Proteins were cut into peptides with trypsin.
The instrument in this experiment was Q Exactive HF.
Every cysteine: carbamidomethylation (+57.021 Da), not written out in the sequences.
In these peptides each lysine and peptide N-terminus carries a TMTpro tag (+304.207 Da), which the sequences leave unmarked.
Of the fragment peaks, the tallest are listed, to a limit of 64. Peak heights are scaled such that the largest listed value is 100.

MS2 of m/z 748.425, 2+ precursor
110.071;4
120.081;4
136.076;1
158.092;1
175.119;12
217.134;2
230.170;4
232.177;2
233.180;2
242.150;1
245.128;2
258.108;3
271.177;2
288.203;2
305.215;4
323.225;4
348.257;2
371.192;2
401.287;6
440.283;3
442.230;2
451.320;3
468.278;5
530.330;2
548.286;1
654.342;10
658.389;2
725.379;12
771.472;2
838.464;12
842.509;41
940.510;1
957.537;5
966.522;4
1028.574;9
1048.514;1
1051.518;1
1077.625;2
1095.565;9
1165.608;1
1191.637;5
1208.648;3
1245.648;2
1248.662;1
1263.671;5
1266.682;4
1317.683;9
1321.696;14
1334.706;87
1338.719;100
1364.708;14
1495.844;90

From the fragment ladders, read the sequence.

The precursor sits at m/z 748.425 with charge 2+, so the neutral mass is 1494.835 Da.

y series (read from the C-terminus; start 19.018, water plus a proton):
y1 175.119: +156.101 = R
y2 288.203: +113.084 = L/I
y3 401.287: +113.084 = L/I
y4 530.330: +129.043 = E
y5 658.389: +128.059 = Q
y6 771.472: +113.083 = L/I
y7 842.509: +71.037 = A
y8 957.537: +115.028 = D
y9 1028.574: +71.037 = A
The gap from the last y ion to the whole peptide (MH+) is 467.27, which corresponds to Y with the terminal +304.21

Here is the b series, read from the N-terminus and starting from a proton (1.007):
b1 468.278: +467.271 = Y with the terminal +304.21
b? 654.342: +186.064 = tentatively W, or A + D, or E + G, order unknown
b? 725.379: +71.037 = A
b? 838.464: +113.085 = L/I
b? 966.522: +128.058 = Q
b? 1095.565: +129.043 = E
b? 1208.648: +113.083 = L/I
The gap from the last b ion to the whole peptide (MH+, less water) is 269.18, which corresponds to tentatively L/I + R, order unknown

The sequence assigned to this spectrum is YADALQEIIR, and its computed mass is 1494.837 Da. The masses do not tell L from I, so that choice is not read from the ladders.

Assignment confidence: 0.99
Marked peaks: imm(Y) = 136.076, y1-NH3+ = 158.092, y1+ = 175.119, internal ADA = 258.108, y2-NH3+ = 271.177, y2+ = 288.203, whole tag = 305.215, internal LQE = 371.192, y3+ = 401.287, a1+ = 440.283, internal ALQE = 442.230, b1+ = 468.278, y4+ = 530.330, b3+ = 654.342, y5+ = 658.389, b4+ = 725.379, y6+ = 771.472, b5+ = 838.464, y7+ = 842.509, y8-NH3+ = 940.510, y8+ = 957.537, b6+ = 966.522, y9+ = 1028.574, b7+ = 1095.565, b8+ = 1208.648, precursor+ = 1495.844